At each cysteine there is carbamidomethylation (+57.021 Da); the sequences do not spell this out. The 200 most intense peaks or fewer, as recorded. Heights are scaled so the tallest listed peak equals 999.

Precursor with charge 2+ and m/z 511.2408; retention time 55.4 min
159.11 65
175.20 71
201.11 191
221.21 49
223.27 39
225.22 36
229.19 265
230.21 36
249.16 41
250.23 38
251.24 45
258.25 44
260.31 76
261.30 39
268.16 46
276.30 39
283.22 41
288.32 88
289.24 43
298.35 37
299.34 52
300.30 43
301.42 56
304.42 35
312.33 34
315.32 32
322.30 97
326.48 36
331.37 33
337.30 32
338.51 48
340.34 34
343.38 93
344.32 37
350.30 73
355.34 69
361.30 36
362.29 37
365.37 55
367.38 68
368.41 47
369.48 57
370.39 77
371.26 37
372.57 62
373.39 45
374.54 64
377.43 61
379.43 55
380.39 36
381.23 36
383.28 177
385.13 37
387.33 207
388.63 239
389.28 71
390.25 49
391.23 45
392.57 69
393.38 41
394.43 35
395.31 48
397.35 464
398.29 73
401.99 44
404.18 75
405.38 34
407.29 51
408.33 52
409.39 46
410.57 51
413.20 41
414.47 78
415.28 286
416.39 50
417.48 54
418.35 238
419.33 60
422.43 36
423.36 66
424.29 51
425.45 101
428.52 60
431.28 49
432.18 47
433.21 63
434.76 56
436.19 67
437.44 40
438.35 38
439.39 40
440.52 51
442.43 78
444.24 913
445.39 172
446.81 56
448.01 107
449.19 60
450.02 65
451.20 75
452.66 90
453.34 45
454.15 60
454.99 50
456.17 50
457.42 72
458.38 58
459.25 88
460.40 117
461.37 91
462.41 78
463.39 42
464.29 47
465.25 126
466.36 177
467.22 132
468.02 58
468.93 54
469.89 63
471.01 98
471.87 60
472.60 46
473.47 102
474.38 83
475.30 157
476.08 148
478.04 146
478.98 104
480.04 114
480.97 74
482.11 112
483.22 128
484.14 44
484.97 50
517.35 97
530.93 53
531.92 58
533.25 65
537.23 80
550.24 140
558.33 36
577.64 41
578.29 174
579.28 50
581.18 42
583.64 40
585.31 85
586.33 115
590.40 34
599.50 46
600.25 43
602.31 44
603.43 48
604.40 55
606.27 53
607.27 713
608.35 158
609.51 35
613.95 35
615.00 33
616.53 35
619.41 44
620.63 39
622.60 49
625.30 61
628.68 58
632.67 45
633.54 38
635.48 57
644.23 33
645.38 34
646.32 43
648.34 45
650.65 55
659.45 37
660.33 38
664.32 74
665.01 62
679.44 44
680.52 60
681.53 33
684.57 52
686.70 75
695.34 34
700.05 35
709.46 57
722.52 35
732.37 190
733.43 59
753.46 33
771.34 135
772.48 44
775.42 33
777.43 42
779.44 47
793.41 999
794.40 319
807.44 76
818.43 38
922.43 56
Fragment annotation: immonium W (159.11), y1 (175.20), a2 (201.11), b2 (229.19), a3 or y3 (387.33), y6²⁺ (397.35), b3 (415.28), b3+i (416.39), y4 (444.24), y4+i (445.39), b4 (578.29), b4+i (579.28), y5 (607.27), y5+i (608.35), b6 (732.37), b6+i (733.43), y6 (793.41), y6+i (794.40)
Putative peptide: DLWYGPDR
Certainty: 0.99
PTMs: none
Calculated mass: 1020.4665 Da
Mass error: +0.5 ppm
Backbone bonds with an ion: 5 of 7
Protein match: Chlorophyll a-b binding protein 3, chloroplastic (LHCB3, Q9S7M0)
Precursor neutral mass: 1020.467 Da
Specificity: one end was not made by the enzyme
Order not fixed by the main ion series: D1-L2, G5-P6

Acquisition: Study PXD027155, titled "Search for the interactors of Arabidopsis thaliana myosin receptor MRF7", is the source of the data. The analysed material came from Arabidopsis thaliana. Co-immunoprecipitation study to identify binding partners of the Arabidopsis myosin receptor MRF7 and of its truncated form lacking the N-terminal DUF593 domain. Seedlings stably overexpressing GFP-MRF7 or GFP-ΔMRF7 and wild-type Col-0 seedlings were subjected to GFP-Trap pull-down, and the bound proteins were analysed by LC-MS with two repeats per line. Conditions of this sample: strain: Col-0; material: whole seedlings; genotype: overexpression of GFP-ΔMRF7 (lacking DUF593); treatment: GFP-Trap pull-down; time: 2 weeks; medium: half-strength MS agar; extract: GFP-Trap co-immunoprecipitate, in-gel trypsin digest. Enzyme: trypsin. Measured on LTQ Orbitrap Velos (CID). Fragment m/z values are accurate only to about 0.5.